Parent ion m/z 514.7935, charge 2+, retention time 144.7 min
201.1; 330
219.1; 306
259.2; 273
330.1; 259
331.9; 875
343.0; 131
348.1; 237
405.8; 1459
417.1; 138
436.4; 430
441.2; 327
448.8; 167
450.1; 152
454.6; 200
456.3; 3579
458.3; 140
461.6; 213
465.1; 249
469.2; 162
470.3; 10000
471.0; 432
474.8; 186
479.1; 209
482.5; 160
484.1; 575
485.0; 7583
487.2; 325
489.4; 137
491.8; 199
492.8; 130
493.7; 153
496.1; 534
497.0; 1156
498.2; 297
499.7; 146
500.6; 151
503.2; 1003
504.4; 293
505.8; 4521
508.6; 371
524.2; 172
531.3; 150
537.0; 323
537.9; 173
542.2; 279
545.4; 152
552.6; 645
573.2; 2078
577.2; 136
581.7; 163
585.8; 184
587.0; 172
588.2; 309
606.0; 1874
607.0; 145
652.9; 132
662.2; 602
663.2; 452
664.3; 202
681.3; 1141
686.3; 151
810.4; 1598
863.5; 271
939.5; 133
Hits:
1. [TMT6plex]-LLPQEEA, 0.95
Formula: C43[13C]4H78N9[15N]O15
Measured neutral mass: 1027.572 Da
Annotated peaks: {"219.1": "y2", "348.1": "y3", "573.2": "y5", "456.3": "b2", "681.3": "b4", "810.4": "b5", "201.1": "y2-H2O", "330.1": "y3-H2O", "505.8": "precursor-H2O++"}

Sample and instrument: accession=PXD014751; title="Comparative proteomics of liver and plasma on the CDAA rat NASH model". The sample was obtained from Rattus norvegicus. Conditions of this sample: strain: Han Wistar (RjHan:WI); time: 12 weeks on diet; diet: CDAA and CSAA animals mixed in one TMT plex. Enzyme: trypsin. The mass spectrometer used was Orbitrap Fusion Lumos, with CID as the fragmentation method. MS2 resolution: low (0.5 m/z tolerance).